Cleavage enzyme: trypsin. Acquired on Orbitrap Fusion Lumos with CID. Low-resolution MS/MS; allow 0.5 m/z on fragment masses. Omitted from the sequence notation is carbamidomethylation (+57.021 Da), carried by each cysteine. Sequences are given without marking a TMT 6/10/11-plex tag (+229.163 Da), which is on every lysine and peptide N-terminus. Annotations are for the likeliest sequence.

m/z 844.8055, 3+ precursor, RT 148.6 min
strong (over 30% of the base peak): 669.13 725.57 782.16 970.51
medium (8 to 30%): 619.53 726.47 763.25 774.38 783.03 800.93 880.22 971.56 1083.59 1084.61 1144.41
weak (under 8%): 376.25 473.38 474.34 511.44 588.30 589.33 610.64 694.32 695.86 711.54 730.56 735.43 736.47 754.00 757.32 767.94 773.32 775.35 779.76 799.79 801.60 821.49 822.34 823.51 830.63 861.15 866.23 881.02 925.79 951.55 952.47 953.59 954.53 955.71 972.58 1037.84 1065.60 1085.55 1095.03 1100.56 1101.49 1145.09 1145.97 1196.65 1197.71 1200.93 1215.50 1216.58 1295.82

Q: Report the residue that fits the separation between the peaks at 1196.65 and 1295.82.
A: Subtraction gives 99.17, which matches the residue mass of valine (V) (99.07).

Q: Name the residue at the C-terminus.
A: Asparagine (N).

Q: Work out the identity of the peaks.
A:
y7	774.38
y9	970.51
y10	1083.59
y11	1196.65
y12	1295.82
b8++	511.44
b10++	619.53
b11++	669.13
b12++	725.57
b13++	782.16
b15++	880.22
b18++	1037.84
b20++	1144.41
b21++	1200.93
y5-H2O	588.30
y7-NH3	757.32
y9-H2O	952.47
y10-H2O	1065.60
y7 isotope	775.35
y9 isotope	971.56
y10 isotope	1084.61
y11 isotope	1197.71

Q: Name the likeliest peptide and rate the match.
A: HIADLAGNSEVILPVPAFNVIN (prob. 0.99)